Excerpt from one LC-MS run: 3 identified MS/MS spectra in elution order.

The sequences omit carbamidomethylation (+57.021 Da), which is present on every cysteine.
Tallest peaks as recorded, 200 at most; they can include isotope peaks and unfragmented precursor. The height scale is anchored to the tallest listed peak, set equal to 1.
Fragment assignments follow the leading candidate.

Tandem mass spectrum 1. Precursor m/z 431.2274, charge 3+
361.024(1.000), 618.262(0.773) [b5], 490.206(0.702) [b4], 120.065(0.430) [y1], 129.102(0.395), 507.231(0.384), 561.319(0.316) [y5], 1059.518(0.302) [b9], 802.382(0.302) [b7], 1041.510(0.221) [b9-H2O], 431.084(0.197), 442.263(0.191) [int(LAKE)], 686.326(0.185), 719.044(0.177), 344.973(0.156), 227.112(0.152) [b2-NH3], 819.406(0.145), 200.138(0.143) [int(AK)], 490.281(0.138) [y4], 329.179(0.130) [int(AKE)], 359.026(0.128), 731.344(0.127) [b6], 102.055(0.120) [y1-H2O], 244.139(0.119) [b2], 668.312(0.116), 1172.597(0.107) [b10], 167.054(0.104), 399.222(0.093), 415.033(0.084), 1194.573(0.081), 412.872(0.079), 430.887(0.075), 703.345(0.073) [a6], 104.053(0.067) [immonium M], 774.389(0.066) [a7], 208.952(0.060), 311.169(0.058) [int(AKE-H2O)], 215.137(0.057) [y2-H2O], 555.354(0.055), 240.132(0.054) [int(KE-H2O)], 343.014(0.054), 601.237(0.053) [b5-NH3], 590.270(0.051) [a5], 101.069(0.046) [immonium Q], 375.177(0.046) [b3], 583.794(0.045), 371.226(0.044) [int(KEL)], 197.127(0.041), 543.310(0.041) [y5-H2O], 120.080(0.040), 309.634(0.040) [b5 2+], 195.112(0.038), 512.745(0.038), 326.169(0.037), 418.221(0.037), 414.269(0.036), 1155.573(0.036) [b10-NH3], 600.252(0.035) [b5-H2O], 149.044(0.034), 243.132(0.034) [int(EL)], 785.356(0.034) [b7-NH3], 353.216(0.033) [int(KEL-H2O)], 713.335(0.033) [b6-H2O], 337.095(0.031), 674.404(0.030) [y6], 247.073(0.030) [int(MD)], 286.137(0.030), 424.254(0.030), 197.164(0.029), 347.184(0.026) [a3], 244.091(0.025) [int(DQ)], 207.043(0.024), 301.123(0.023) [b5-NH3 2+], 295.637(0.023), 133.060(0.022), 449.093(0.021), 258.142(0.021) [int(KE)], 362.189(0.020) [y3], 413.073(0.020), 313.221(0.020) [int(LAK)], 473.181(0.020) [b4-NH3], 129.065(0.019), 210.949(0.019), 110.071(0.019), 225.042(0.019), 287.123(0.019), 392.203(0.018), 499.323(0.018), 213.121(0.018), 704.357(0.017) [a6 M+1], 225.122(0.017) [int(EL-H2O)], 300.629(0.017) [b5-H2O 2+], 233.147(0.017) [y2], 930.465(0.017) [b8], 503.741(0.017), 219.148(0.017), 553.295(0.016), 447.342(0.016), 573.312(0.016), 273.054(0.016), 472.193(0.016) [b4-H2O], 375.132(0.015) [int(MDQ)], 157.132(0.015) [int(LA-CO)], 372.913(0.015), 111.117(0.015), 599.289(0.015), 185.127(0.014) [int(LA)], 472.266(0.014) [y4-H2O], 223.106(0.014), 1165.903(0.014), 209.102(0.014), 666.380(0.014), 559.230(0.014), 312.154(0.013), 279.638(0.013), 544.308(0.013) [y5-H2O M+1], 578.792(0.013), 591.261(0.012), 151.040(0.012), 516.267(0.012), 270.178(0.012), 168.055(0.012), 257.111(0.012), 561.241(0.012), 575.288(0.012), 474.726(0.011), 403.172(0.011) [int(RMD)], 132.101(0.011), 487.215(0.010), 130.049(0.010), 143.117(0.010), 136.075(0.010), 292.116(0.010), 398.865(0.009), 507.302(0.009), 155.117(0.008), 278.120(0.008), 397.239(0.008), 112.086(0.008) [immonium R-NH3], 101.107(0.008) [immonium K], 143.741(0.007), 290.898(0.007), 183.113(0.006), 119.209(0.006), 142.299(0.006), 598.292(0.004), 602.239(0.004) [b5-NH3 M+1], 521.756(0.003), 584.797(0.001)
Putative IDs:
* SRMDQLAKELT 0.99
Calculated monoisotopic mass: 1290.6602 Da
Matched intensity: 54%
Cleavages seen: 9 of 10
Observed mass: 1290.660 Da

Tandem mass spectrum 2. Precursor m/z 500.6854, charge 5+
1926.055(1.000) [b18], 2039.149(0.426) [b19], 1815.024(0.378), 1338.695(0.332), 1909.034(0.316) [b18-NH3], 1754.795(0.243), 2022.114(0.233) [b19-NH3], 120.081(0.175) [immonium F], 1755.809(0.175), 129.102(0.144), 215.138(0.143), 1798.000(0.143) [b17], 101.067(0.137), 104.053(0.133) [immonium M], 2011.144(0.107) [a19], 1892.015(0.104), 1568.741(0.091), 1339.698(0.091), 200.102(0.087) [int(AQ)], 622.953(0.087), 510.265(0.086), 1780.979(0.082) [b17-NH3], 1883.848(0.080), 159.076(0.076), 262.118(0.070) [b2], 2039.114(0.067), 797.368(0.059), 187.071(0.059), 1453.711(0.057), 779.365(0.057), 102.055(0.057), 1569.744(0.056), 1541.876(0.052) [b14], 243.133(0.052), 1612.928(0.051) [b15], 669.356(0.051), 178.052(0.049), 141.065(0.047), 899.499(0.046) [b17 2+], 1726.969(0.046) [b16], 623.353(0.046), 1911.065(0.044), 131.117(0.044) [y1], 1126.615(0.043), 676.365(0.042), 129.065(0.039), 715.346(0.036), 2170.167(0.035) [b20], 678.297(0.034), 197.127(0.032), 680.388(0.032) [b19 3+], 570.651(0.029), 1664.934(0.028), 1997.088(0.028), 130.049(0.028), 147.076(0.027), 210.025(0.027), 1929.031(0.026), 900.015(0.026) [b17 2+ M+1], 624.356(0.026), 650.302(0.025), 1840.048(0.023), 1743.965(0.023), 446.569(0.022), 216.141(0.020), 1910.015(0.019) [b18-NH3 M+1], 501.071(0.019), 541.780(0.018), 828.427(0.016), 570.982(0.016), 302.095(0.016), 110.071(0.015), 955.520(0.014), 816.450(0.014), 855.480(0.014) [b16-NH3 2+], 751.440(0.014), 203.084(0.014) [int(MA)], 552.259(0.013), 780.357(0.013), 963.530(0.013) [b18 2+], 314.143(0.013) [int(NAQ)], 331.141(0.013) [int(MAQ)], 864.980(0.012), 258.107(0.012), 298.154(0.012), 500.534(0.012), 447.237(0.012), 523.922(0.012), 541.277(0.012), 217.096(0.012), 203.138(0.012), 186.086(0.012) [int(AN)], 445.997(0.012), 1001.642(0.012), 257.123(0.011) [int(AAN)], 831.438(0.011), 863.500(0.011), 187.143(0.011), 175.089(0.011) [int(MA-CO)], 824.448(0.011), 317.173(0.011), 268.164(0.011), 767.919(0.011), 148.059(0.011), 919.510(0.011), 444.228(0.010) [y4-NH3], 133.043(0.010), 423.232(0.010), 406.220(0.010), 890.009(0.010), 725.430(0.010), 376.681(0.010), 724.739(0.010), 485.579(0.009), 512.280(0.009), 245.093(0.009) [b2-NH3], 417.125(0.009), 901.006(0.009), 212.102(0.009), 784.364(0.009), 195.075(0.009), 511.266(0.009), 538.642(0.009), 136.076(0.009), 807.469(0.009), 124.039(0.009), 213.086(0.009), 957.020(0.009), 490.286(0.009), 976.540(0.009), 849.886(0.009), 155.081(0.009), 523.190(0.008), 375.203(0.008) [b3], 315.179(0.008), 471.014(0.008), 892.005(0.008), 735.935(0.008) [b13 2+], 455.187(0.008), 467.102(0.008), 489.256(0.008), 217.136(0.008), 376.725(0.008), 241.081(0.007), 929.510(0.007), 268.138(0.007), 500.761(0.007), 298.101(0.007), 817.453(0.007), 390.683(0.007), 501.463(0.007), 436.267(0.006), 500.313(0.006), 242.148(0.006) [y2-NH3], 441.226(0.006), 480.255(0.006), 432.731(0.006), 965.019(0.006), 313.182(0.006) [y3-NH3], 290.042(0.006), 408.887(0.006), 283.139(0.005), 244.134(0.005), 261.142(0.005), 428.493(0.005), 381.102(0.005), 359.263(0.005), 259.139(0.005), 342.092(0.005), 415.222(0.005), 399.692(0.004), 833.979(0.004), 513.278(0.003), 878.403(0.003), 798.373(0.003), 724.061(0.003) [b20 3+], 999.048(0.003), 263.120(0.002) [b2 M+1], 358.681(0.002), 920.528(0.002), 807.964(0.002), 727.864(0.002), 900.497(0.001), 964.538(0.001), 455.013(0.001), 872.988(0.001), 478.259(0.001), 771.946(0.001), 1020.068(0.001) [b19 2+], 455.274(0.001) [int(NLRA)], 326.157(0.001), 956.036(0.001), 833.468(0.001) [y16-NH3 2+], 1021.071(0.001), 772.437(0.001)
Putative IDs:
* FNIDKAKNLRAKAAANAQLMAQI-[Amidated] 0.90
Calculated monoisotopic mass: 2498.3904 Da
Matched intensity: 43%
Cleavages seen: 11 of 22
Observed mass: 2498.391 Da
Likely also present: LEGEDDPDRSMKLSFRT (4+), giving 243.133: b2; 423.232: y3; 510.265: y4; 623.353: y5; 751.440: y6

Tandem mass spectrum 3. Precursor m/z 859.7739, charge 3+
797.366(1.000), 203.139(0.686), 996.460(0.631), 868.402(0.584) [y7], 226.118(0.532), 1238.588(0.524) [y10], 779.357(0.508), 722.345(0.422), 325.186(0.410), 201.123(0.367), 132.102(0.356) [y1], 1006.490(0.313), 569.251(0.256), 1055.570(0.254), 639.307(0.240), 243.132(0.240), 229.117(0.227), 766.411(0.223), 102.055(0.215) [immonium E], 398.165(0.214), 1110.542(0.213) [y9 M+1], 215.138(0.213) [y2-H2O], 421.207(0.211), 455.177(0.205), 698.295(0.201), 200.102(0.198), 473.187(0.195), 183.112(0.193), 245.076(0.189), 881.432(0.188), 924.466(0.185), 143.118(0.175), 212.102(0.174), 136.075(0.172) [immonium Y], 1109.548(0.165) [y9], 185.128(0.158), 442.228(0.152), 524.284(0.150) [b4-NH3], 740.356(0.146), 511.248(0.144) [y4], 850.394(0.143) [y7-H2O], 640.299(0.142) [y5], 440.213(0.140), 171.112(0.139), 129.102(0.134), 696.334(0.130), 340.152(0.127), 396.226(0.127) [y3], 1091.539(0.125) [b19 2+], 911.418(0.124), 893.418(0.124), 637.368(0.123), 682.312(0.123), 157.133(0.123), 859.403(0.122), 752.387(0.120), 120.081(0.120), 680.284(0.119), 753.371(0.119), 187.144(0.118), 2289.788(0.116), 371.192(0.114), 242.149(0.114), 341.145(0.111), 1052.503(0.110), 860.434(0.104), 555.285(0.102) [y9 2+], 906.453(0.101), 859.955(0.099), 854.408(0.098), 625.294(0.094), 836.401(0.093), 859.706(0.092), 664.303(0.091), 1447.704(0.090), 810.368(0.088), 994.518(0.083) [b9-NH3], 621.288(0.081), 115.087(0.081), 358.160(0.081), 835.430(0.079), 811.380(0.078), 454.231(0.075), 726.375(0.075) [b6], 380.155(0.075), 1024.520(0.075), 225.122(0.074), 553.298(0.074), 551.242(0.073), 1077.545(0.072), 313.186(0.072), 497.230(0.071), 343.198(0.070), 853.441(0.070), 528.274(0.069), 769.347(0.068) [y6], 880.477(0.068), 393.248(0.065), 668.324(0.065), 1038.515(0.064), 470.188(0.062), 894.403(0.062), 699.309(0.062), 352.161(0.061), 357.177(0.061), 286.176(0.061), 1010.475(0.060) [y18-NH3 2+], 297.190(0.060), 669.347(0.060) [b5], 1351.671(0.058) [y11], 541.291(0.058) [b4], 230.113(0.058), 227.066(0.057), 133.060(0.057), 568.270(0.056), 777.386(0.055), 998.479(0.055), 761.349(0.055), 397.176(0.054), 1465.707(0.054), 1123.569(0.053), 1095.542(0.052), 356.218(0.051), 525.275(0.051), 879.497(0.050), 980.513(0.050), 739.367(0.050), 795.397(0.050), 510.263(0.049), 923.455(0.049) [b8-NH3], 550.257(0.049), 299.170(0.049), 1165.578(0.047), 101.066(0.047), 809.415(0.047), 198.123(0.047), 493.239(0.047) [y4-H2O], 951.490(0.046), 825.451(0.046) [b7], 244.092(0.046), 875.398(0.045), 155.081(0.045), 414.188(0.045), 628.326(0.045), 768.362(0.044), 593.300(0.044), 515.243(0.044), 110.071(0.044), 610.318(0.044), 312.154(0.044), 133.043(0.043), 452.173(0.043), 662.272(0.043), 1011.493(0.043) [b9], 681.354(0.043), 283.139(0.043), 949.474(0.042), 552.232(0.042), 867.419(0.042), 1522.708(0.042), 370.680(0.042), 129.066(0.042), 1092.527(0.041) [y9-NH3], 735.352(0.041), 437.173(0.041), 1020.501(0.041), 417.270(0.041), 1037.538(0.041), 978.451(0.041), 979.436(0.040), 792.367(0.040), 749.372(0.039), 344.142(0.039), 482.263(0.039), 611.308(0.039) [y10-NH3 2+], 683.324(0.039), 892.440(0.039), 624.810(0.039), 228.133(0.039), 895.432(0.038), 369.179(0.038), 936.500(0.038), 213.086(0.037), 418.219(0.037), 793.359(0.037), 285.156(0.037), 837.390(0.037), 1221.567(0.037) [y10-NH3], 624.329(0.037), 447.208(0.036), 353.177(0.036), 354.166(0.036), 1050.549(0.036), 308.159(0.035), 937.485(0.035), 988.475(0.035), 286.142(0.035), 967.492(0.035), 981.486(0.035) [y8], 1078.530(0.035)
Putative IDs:
* WLQLQGVDANTIEKIVEEDYTL 0.90
Calculated monoisotopic mass: 2576.3010 Da
Matched intensity: 19%
Cleavages seen: 15 of 21
Observed mass: 2576.300 Da

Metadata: Species listed for the study: Homo sapiens and Mus musculus. Measurement was carried out with no protease digestion. The data come from Q Exactive.